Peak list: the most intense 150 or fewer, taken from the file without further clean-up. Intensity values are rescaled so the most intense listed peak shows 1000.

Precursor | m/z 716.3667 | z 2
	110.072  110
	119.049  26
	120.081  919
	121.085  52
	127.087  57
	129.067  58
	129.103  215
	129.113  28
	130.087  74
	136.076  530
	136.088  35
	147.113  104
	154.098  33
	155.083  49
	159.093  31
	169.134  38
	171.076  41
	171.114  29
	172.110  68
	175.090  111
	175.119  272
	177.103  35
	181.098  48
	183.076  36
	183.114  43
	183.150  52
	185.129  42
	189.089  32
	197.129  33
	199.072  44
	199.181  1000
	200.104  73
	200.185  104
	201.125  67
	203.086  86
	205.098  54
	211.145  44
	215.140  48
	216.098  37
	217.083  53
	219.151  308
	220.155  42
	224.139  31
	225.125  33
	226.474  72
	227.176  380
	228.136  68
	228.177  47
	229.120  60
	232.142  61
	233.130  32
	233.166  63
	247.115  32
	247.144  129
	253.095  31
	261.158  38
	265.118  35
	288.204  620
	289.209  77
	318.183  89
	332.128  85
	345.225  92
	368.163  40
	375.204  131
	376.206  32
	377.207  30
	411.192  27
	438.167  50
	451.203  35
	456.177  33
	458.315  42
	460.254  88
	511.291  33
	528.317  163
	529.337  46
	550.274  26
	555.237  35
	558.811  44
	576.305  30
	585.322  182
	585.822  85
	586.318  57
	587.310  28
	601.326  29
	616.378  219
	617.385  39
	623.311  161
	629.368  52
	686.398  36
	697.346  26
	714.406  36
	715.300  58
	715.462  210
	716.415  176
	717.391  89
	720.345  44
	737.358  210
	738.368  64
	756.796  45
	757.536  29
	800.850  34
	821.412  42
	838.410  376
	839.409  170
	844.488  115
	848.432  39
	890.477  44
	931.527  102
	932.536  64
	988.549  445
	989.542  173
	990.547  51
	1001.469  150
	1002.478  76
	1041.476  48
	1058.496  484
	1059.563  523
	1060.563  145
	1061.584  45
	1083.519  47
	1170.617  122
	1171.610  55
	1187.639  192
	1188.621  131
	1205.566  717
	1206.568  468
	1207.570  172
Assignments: 175.119 [y1], 288.204 [y2], 460.254 [y4], 623.311 [y5], 737.358 [y6], 838.410 [y7], 1001.469 [y8], 1058.496 [y9], 1205.566 [y10], 227.176 [b2], 720.345 [y6-NH3], 411.192 [y7-NH3^2+], 1041.476 [y9-NH3], 199.181 [a2], 177.103 [internal FG-CO], 201.125 [internal DL-CO], 205.098 [internal FG], 216.098 [internal TN], 229.120 [internal DL], 233.166 [internal IF-CO], 261.158 [internal IF], 265.118 [internal YT], 318.183 [internal IFG], 368.163 [internal FGY], 120.081 [Imm-F], 129.113 [Imm-R], 136.076 [Imm-Y], 121.085 [Imm-F iso1], 200.185 [a2 iso1], 228.177 [b2 iso1], 289.209 [y2 iso1], 839.409 [y7 iso1], 1002.478 [y8 iso1], 1206.568 [y10 iso1], 1207.570 [y10 iso2]
Peptide candidates:
* LIFGYTNYGDLR, 0.70
* LLFGYTNYGDLR, 0.30
The sequence fits with Ile and with Leu.
Neutral mass: 1430.719 Da

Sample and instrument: Digestion enzyme: trypsin. Fragmentation by HCD.